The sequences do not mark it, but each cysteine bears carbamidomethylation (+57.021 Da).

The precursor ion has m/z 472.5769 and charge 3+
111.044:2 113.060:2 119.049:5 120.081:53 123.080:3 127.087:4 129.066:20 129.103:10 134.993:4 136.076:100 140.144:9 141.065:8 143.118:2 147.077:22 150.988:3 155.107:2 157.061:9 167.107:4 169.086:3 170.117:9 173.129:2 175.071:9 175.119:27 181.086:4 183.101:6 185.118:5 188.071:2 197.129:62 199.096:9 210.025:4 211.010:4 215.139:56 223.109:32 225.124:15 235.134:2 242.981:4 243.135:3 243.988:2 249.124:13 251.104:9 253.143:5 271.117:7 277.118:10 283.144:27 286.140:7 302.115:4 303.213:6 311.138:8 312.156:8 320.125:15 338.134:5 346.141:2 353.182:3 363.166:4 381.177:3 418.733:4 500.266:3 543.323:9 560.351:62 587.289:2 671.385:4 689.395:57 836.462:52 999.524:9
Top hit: ELSSYFQ[Deamidated]SGLKR, 99%
Mods: deamidation on Q7; Monoisotopic mass: 1414.7092 Da; Precursor error: -0.3 ppm; Bonds covered: 7 of 11; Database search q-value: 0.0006; Residues whose order the peaks leave open: E1-L2, S8-L10
Labelled peaks: {"y1": 175.119, "y2": 303.213, "y5": 560.351, "y6": 689.395, "y7": 836.462, "y7^2+": 418.733, "y8": 999.524, "y8^2+": 500.266, "b2": 243.135, "y5-NH3": 543.323, "y6-H2O": 671.385, "b2-H2O": 225.124, "b3-H2O": 312.156, "a2": 215.139, "int(SS-CO)": 147.077, "int(SS-H2O)": 157.061, "int(SS)": 175.071, "int(SY-CO)": 223.109, "int(FQ[Deamidated]-CO)": 249.124, "int(SY)": 251.104, "int(FQ[Deamidated])": 277.118, "int(YF-CO)": 283.144, "int(YF)": 311.138, "int(SSY-H2O)": 320.125, "int(SSY)": 338.134, "Imm-F": 120.081, "Imm-Y": 136.076}

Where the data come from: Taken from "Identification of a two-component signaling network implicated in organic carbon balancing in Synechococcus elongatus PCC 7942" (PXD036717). The sample was sourced from Synechococcus elongatus PCC 7942 = FACHB-805. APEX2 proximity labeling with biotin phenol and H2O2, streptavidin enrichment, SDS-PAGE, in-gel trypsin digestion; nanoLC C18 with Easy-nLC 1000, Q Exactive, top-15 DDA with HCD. The sample: strain: PCC 7942; material: cells; genotype: sucrose export strain (CscB-SPS); extract: streptavidin-enriched biotinylated proteins; comparison: ManS-APEX2 bait versus parent strain without fusion. The digestion used trypsin. Note that the instrument was Q Exactive. Note that fragments of known charge are reported as if singly charged.